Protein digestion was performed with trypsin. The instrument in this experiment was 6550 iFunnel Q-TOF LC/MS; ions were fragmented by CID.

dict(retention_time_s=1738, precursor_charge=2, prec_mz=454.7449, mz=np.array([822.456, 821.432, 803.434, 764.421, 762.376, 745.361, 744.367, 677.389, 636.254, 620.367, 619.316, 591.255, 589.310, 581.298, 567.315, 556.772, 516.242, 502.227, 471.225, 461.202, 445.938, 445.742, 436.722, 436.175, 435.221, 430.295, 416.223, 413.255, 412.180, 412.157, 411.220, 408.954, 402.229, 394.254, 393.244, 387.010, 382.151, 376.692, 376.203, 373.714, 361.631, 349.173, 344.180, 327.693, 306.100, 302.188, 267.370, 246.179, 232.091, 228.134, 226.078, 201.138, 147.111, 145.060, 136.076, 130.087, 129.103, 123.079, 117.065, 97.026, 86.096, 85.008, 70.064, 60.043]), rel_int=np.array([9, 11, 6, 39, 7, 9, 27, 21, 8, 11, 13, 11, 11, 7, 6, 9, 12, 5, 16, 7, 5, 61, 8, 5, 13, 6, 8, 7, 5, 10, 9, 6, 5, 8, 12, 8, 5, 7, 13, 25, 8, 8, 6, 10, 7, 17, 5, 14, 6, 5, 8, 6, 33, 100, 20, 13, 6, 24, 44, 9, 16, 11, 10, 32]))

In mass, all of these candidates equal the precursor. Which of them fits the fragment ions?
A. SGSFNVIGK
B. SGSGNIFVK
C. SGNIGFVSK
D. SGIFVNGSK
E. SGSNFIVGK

Option B: SGSGNIFVK. b and y ions matched in the spectrum: 6 for A, 10 for B, 4 for C, 4 for D and 6 for E.

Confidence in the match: 99%
Fragment assignments: a1 60.043 | immonium L/I 86.096 | a2 117.065 | y1-NH3 130.087 | b2 145.060 | y1 147.111 | int. NI 228.134 | b3 232.091 | y2 246.179 | y7-H2O^2 373.714 | y3 393.244 | y8-H2O^2 402.229 | y8^2 411.220 | precursor-H2O^2 445.742 | b6 516.242 | y5 620.367 | y6 677.389 | b8-H2O 744.367 | b8 762.376 | y7 764.421 | y8-H2O 803.434 | y8 821.432